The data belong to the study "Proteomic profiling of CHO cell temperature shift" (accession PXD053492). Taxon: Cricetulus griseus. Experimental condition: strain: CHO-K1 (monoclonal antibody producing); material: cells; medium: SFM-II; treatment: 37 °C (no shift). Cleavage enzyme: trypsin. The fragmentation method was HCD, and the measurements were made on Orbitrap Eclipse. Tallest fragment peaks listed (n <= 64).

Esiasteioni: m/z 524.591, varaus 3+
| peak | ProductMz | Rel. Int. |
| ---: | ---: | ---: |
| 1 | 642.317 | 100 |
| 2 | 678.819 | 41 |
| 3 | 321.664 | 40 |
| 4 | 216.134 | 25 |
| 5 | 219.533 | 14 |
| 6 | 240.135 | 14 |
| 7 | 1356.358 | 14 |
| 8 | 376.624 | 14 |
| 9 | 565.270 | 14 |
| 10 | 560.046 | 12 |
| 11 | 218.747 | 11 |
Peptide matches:
* SKDLDDQKPGPSER - weak
Precursor neutral mass: 1570.751 Da
Annotated peaks:
- 642.317: y6
- 678.819: y12(2+)
- 321.664: y6(2+)
- 216.134: b2